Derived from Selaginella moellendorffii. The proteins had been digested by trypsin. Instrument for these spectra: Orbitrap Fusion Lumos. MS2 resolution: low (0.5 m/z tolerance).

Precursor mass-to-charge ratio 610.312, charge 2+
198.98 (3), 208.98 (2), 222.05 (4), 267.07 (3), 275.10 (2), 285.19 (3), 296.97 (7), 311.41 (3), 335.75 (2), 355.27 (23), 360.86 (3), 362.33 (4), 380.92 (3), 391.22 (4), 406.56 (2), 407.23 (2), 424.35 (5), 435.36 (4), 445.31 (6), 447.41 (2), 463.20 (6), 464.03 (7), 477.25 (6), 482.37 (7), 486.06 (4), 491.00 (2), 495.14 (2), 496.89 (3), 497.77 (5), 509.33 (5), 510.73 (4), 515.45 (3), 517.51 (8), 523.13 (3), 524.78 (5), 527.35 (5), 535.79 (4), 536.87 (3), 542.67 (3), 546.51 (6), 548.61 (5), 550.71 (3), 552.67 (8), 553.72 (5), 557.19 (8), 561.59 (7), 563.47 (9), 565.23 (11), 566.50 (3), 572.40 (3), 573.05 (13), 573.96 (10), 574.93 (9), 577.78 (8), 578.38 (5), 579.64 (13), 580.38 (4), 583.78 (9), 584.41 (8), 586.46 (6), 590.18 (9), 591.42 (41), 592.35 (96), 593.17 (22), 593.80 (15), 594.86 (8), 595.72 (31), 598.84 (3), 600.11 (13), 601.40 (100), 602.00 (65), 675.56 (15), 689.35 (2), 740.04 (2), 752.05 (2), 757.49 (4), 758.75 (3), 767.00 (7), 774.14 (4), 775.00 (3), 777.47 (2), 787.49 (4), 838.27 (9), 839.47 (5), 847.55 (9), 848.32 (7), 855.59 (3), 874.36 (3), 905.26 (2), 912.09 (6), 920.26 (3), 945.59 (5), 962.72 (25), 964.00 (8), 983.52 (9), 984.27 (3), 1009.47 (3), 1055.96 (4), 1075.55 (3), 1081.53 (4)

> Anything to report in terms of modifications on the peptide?
The answer is no.

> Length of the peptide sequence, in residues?
A total of 11 residues.

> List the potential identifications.
  EKDGDTEGLKK (prob. 98%)

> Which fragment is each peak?
- 355.27: b3-18
- 445.31: y4
- 527.35: b5-18
- 601.40: prec-18^2
- 675.56: y6
- 757.49: b7-18
- 847.55: y8
- 962.72: y9

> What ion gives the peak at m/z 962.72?
The peak at m/z 962.72 belongs to y9, i.e. the last 9 residues (DGDTEGLKK), charge 1+.

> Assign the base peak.
Identity of m/z 601.40: prec-18^2 - the whole peptide after loss of water.

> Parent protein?
Plastid lipid-associated protein/fibrillin conserved domain-containing protein (SELMODRAFT_156313, D8SL39), residues 92 to 102 (other genes whose proteins hold it: 1).